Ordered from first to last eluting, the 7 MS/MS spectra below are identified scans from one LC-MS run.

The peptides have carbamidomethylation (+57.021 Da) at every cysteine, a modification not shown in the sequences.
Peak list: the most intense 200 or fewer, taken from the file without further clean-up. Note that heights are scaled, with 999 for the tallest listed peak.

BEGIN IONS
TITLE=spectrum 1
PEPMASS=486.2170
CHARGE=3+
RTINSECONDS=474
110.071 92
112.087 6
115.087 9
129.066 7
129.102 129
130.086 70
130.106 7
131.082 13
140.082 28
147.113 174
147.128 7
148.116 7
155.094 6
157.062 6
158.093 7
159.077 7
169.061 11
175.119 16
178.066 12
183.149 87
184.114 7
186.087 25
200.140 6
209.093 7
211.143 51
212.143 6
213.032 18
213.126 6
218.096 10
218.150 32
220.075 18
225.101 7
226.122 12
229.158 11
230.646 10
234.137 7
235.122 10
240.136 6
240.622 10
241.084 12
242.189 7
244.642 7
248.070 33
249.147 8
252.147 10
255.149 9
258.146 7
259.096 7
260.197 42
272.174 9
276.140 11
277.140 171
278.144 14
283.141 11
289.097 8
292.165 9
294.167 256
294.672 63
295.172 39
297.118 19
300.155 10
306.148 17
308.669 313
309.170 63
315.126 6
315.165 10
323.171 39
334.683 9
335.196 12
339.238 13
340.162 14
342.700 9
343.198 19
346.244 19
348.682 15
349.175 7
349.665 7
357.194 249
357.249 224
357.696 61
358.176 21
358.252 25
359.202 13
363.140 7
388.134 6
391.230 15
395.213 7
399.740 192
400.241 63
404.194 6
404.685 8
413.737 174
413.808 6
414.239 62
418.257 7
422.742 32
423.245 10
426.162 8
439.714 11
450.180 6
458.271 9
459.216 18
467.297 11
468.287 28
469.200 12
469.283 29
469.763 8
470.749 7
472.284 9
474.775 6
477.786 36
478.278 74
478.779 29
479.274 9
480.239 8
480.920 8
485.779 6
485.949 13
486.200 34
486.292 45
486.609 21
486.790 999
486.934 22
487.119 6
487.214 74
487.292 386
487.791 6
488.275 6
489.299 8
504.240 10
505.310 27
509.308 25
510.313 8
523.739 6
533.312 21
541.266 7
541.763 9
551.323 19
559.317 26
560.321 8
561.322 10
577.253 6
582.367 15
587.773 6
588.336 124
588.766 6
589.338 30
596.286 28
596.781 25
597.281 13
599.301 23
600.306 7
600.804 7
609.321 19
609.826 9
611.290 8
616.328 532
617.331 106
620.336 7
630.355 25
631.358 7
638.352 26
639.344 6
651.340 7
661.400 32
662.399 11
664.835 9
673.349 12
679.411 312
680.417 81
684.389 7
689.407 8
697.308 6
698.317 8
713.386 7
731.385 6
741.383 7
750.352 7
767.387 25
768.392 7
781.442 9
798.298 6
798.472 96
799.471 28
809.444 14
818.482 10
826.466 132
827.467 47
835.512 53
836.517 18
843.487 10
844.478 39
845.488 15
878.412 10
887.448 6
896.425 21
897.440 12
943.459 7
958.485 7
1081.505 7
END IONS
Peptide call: SCQGQEEEYKAK [fairly high]
Measured neutral mass: 1455.629 Da
Fragment annotation: 129.102 -> y1-18; 130.086 -> y1-17; 130.106 -> y1-18 isotope; 147.113 -> y1; 148.116 -> y1 isotope; 200.140 -> y2-18; 218.150 -> y2; 220.075 -> a2; 248.070 -> b2; 346.244 -> y3; 439.714 -> y7-18^2; 504.240 -> y8-17^2; 509.308 -> y4; 510.313 -> y4 isotope; 541.266 -> y9^2; 541.763 -> y9^2 isotope; 596.286 -> y10-18^2; 620.336 -> y5-18; 638.352 -> y5; 767.387 -> y6; 768.392 -> y6 isotope; 1081.505 -> y9

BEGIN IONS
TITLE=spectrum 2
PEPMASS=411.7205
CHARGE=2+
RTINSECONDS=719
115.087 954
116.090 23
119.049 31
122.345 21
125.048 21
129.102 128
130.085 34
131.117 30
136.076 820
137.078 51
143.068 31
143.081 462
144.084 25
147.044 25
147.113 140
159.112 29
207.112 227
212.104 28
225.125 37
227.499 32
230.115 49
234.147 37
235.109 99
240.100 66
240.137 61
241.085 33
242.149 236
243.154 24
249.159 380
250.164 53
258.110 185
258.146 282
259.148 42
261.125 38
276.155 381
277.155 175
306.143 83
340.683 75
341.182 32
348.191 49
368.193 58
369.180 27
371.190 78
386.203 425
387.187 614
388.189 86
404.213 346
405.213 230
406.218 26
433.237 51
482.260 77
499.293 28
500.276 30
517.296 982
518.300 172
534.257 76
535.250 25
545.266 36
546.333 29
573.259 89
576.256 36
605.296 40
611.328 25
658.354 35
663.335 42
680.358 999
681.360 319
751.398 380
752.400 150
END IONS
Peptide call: AAYLQEK [high]
Measured neutral mass: 821.426 Da
Fragment annotation: 115.087 -> a2; 116.090 -> a2 isotope; 129.102 -> y1-18; 130.085 -> y1-17; 136.076 -> immonium Y; 137.078 -> immonium Y isotope; 143.081 -> b2; 144.084 -> b2 isotope; 147.113 -> y1; 207.112 -> internal AY-28; 230.115 -> internal QE-28; 235.109 -> internal AY; 242.149 -> internal LQ; 243.154 -> internal LQ isotope; 249.159 -> internal YL-28; 250.164 -> internal YL-28 isotope; 258.110 -> internal QE; 258.146 -> y2-18; 259.148 -> y2-18 isotope; 276.155 -> y2; 277.155 -> internal YL; 306.143 -> b3; 340.683 -> y5^2; 341.182 -> y5^2 isotope; 348.191 -> internal AYL; 371.190 -> internal LQE; 386.203 -> y3-18; 387.187 -> y3-17; 388.189 -> y3-17 isotope; 404.213 -> y3; 405.213 -> internal YLQ; 406.218 -> internal YLQ isotope; 500.276 -> y4-17; 517.296 -> y4; 518.300 -> y4 isotope; 534.257 -> internal YLQE; 663.335 -> y5-17; 680.358 -> y5; 681.360 -> y5 isotope; 751.398 -> y6; 752.400 -> y6 isotope

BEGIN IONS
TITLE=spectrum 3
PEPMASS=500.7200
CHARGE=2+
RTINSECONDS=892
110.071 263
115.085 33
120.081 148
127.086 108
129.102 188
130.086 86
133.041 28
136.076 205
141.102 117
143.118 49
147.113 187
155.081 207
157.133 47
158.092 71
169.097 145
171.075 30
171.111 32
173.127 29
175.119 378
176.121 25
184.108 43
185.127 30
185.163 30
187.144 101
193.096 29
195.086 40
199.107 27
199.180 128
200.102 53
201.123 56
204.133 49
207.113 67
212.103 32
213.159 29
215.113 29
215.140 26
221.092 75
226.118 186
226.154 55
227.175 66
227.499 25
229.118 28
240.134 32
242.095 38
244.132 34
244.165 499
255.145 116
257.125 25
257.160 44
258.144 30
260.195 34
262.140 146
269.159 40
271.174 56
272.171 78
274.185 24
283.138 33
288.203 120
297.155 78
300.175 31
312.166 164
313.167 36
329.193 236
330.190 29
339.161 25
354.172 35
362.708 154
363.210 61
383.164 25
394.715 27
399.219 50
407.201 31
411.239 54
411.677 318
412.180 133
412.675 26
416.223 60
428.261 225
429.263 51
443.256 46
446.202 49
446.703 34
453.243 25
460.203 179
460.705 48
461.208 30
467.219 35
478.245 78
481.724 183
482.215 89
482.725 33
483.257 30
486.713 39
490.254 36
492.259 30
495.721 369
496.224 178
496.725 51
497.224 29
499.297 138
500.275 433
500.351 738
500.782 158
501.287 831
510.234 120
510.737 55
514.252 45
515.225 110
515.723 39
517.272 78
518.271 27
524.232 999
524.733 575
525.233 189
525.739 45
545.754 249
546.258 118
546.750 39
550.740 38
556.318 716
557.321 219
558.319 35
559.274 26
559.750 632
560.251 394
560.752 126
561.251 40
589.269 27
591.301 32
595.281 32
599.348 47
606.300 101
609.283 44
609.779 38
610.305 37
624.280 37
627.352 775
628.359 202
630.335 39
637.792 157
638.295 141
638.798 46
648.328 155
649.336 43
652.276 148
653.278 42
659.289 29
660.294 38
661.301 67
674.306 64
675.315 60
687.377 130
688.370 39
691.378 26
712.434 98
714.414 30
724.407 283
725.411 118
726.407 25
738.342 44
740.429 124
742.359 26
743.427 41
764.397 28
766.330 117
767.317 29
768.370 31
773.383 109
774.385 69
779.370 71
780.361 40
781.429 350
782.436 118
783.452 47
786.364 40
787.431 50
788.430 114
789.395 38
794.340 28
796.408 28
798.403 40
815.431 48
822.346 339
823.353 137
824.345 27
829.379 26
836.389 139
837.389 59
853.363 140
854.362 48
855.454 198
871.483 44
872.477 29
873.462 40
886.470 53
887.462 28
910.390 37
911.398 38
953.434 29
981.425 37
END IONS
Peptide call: FSCQAMTR [fairly high]
Measured neutral mass: 999.425 Da
Fragment annotation: 120.081 -> immonium F; 133.041 -> immonium C(cam); 158.092 -> y1-17; 175.119 -> y1; 176.121 -> y1 isotope; 207.113 -> a2; 478.245 -> y4; 589.269 -> y5-17; 606.300 -> y5; 766.330 -> y6; 853.363 -> y7; 854.362 -> y7 isotope

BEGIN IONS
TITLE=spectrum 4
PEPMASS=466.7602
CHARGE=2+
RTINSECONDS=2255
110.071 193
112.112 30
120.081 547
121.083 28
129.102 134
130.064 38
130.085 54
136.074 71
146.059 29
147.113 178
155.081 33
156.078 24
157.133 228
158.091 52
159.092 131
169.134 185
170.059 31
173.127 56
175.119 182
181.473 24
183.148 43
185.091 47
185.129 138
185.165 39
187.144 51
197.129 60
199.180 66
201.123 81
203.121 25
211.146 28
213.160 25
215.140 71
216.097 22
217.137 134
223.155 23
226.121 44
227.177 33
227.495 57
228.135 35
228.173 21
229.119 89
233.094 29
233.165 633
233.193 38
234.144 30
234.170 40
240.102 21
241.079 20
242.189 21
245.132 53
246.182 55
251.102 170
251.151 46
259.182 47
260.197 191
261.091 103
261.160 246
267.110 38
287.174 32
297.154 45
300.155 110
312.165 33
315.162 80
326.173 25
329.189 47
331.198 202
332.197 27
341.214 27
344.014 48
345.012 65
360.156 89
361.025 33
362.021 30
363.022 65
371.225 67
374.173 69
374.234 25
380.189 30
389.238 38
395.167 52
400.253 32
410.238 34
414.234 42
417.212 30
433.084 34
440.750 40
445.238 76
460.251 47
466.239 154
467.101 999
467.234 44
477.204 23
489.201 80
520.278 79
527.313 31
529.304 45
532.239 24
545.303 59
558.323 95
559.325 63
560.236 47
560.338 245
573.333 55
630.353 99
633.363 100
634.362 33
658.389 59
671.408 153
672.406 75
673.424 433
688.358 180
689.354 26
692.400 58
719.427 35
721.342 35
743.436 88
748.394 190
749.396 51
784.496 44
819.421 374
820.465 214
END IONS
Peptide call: IADLMELK [high]
Measured neutral mass: 931.506 Da
Fragment annotation: 129.102 -> y1-18; 130.085 -> y1-17; 147.113 -> y1; 157.133 -> a2; 185.129 -> b2; 260.197 -> y2; 300.155 -> b3; 371.225 -> y3-18; 389.238 -> y3; 520.278 -> y4; 633.363 -> y5; 634.362 -> y5 isotope; 748.394 -> y6; 749.396 -> y6 isotope; 819.421 -> y7
Further peaks fit a co-eluting peptide: FLILNPSK/2 at m/z 466.28, with 234.144 -> y2; 261.160 -> b2; 331.198 -> y3; 445.238 -> y4; 558.323 -> y5; 671.408 -> y6; 784.496 -> y7

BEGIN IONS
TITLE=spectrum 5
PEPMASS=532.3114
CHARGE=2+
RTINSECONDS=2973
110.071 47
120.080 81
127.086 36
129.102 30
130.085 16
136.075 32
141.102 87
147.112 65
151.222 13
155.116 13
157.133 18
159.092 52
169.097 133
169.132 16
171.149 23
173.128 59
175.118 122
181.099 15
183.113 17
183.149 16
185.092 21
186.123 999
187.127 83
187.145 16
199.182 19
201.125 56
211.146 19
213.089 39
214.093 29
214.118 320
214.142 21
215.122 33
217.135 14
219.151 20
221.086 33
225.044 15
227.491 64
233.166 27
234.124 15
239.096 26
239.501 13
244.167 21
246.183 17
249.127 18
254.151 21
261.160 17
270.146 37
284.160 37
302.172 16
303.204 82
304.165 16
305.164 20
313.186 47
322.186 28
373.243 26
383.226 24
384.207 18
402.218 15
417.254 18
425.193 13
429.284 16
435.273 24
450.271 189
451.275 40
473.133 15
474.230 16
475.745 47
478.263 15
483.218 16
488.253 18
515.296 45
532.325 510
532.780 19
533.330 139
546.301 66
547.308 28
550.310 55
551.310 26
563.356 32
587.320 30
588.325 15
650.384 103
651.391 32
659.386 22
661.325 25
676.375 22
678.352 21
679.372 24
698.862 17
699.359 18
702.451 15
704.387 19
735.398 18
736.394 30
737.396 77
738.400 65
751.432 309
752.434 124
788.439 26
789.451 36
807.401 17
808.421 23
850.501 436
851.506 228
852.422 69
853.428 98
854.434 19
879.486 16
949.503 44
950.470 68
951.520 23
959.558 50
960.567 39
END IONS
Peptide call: NVVTSIFGVK [high]
Measured neutral mass: 1062.608 Da
Fragment annotation: 120.080 -> immonium F; 129.102 -> y1-18; 130.085 -> y1-17; 147.112 -> y1; 173.128 -> internal VT-28; 183.113 -> internal VT-18; 186.123 -> a2; 187.127 -> a2 isotope; 201.125 -> internal VT; 214.118 -> b2; 215.122 -> b2 isotope; 233.166 -> internal IF-28; 246.183 -> y2; 261.160 -> internal IF; 284.160 -> internal TSI-18; 302.172 -> internal TSI; 303.204 -> y3; 304.165 -> internal FGV; 313.186 -> b3; 450.271 -> y4; 451.275 -> y4 isotope; 563.356 -> y5; 650.384 -> y6; 651.391 -> y6 isotope; 751.432 -> y7; 752.434 -> y7 isotope; 850.501 -> y8; 851.506 -> y8 isotope

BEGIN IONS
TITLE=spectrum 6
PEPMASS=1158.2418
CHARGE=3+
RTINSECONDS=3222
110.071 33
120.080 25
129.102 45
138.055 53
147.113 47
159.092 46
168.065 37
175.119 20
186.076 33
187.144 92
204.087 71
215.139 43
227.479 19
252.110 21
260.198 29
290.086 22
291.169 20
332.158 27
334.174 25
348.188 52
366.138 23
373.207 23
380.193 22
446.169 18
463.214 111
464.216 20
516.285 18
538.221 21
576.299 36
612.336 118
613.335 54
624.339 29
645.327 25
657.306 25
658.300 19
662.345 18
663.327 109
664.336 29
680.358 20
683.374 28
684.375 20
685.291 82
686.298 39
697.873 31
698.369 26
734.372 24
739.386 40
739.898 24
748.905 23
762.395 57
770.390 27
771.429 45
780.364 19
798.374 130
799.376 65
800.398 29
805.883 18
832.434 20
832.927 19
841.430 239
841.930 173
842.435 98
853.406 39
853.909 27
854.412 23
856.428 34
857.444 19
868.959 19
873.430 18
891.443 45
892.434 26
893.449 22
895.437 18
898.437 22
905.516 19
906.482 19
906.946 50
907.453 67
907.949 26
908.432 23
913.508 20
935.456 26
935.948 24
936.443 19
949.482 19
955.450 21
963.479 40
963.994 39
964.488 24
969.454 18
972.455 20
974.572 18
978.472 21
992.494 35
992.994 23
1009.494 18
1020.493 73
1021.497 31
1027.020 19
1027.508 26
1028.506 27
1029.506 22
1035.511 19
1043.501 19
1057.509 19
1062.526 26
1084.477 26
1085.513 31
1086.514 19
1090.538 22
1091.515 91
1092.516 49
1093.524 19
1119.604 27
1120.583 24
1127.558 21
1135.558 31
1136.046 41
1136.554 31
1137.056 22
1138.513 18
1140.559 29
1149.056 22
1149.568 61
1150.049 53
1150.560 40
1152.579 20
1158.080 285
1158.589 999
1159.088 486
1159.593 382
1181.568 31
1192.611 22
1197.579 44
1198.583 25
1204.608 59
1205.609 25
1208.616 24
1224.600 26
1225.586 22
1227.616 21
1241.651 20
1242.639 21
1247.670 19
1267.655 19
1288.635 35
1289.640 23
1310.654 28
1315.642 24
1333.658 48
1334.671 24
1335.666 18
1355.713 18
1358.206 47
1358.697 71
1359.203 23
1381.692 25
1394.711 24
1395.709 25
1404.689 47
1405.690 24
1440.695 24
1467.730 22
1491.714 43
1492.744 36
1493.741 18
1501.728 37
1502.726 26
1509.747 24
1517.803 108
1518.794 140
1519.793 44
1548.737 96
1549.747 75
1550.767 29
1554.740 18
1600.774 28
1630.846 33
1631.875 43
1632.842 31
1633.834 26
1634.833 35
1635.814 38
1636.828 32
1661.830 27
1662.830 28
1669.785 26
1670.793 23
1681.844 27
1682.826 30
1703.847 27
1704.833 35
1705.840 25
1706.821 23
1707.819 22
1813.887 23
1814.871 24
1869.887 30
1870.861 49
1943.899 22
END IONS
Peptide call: TIGTKPVAHVDQFTADMLGSAELAEEVSLNGSGK [fairly high]
Measured neutral mass: 3471.704 Da
Fragment annotation: 110.071 -> immonium H; 120.080 -> immonium F; 129.102 -> y1-18; 147.113 -> y1; 187.144 -> a2; 215.139 -> b2; 291.169 -> y3; 348.188 -> y4; 373.207 -> b4; 624.339 -> b12^2; 645.327 -> y7-17; 662.345 -> y7; 697.873 -> b13^2; 698.369 -> b13^2 isotope; 739.386 -> b14-18^2; 832.434 -> b16-18^2; 841.430 -> b16^2; 841.930 -> b16^2 isotope; 842.435 -> b16^2 2nd isotope; 873.430 -> y9-17; 898.437 -> b17-17^2; 905.516 -> b9; 906.946 -> b17^2; 907.453 -> b17^2 isotope; 907.949 -> b17^2 2nd isotope; 963.479 -> b18^2; 1035.511 -> b20^2; 1062.526 -> b21-17^2; 1090.538 -> y11; 1119.604 -> b11; 1135.558 -> b22^2; 1152.579 -> p-17^3; 1227.616 -> b24^2; 1247.670 -> b12; 1315.642 -> y13-17; 1440.695 -> b28-18^2; 1554.740 -> b30-17^2; 1681.844 -> b16

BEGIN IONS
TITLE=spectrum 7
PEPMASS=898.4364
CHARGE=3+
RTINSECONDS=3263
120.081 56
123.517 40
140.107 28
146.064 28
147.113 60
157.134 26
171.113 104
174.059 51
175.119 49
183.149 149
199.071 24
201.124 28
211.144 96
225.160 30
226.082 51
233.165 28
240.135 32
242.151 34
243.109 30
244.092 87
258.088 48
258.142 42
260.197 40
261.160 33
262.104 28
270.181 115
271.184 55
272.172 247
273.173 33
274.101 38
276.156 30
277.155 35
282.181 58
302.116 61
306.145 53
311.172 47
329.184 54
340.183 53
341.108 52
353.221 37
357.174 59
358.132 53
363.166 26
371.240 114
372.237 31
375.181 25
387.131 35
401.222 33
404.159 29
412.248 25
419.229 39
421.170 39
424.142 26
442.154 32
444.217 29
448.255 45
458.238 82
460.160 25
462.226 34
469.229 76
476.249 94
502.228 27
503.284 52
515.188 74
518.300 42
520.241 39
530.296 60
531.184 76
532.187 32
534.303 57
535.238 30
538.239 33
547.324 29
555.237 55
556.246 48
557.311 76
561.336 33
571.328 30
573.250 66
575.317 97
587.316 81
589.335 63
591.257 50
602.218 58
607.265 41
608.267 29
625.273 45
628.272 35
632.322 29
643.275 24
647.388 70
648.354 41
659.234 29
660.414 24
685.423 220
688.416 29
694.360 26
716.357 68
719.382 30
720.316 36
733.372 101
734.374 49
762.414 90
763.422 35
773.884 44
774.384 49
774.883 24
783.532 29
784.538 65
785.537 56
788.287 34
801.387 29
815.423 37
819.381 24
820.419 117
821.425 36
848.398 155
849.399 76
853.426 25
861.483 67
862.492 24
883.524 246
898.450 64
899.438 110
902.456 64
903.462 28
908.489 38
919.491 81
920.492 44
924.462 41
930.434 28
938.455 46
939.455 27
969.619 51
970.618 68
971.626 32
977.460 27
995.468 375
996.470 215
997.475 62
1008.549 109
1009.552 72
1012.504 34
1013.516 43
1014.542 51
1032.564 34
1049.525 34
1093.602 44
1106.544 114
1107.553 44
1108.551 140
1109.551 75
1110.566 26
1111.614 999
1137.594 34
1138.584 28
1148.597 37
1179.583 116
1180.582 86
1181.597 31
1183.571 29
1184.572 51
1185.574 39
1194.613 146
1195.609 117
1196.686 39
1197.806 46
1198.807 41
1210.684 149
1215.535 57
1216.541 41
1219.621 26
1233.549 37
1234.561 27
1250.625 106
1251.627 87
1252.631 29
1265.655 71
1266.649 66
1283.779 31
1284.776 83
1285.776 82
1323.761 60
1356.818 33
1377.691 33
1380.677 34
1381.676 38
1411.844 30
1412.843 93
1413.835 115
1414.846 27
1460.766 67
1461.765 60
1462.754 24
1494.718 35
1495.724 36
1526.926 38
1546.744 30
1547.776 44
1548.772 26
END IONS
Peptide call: SSSLSEPLEESSPIAAIFDTENLEK [fairly high]
Measured neutral mass: 2692.287 Da
Fragment annotation: 120.081 -> immonium F; 147.113 -> y1; 244.092 -> b3-18; 258.142 -> y2-18; 262.104 -> b3; 276.156 -> y2; 282.181 -> internal PIA; 340.183 -> internal EPL; 357.174 -> b4-18; 469.229 -> internal EPLE; 503.284 -> y4; 573.250 -> b6-18; 591.257 -> b6; 632.322 -> y5; 733.372 -> y6; 734.374 -> y6 isotope; 848.398 -> y7; 849.399 -> y7 isotope; 930.434 -> b9; 938.455 -> y17-17^2; 977.460 -> y8-18; 995.468 -> y8; 996.470 -> y8 isotope; 997.475 -> y8 2nd isotope; 1108.551 -> y9; 1109.551 -> y9 isotope; 1179.583 -> y10; 1180.582 -> y10 isotope; 1215.535 -> b12-18; 1216.541 -> b12-18 isotope; 1233.549 -> b12; 1234.561 -> b12 isotope; 1250.625 -> y11; 1251.627 -> y11 isotope; 1252.631 -> y11 2nd isotope; 1460.766 -> y13; 1461.765 -> y13 isotope

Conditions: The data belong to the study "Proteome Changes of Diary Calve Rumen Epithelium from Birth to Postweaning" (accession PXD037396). The sample was taken from Bos taurus. Proteolytic enzyme: trypsin. The peptide ions were fragmented by HCD; the mass spectrometer was Q Exactive HF.